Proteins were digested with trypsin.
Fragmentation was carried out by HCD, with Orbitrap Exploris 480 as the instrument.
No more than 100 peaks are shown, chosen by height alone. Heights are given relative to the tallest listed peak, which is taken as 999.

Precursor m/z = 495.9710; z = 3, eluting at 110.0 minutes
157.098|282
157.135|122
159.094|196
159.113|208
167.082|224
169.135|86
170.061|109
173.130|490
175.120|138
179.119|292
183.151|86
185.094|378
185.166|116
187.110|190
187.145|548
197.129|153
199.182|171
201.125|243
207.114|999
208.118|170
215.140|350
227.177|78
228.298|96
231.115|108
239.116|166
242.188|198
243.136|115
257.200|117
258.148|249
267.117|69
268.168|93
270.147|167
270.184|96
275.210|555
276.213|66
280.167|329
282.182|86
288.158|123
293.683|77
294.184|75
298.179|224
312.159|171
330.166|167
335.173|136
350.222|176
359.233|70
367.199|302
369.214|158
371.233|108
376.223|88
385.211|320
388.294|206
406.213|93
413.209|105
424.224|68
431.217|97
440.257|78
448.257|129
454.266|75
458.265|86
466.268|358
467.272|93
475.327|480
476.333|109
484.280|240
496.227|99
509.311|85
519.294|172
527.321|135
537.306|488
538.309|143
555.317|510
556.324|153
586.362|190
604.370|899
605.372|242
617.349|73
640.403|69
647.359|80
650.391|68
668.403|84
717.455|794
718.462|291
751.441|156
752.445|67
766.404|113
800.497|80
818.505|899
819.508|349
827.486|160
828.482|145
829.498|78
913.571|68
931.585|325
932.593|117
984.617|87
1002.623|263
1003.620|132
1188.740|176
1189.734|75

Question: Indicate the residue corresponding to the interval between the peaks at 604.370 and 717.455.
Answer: Taking the difference yields 113.085, in agreement with leucine or isoleucine (L/I), residue mass 113.084.

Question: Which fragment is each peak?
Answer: 275.21 y2 +KK, 388.29 y3 +L, 475.33 y4 +S, 604.37 y5 +E, 717.46 y6 +L, 359.23 y6^2, 818.51 y7 +T, 931.59 y8 +L, 1002.62 y9 +A, 1188.74 y11 +SV, 185.09 b2 +PS, 298.18 b3 +I, 385.21 b4 +S, 484.28 b5 +V, 555.32 b6 +A, 668.40 b7 +L, 257.20 y2-H2O, 586.36 y5-H2O, 293.68 y5-H2O^2, 800.50 y7-H2O, 913.57 y8-H2O, 984.62 y9-H2O, 167.08 b2-H2O, 280.17 b3-H2O, 367.20 b4-H2O, 466.27 b5-H2O, 537.31 b6-H2O, 650.39 b7-H2O, 751.44 b8-H2O, 157.10 a2, 270.18 a3, 527.32 a6, 640.40 a7, 159.11 SV-CO internal, 173.13 SI-CO internal, 187.11 SV internal, 187.15 LT-CO internal, 197.13 LT-H2O internal, 201.13 SI internal, 215.14 LT internal, 242.19 LK internal, 243.14 LE internal, 258.15 SVA internal, 270.15 SIS-H2O internal, 288.16 SIS internal, 312.16 LES-H2O internal, 330.17 LES internal, 371.23 ISVA internal, 431.22 TLES internal, 458.27 ESLK internal, 276.21 y2 13C, 467.27 b5-H2O 13C, 476.33 y4 13C, 538.31 b6-H2O 13C, 556.32 b6 13C, 605.37 y5 13C, 718.46 y6 13C, 752.45 b8-H2O 13C, 819.51 y7 13C, 932.59 y8 13C, 1003.62 y9 13C, 1189.73 y11 13C

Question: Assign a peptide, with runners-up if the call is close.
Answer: PSISVALTLESLKK 99%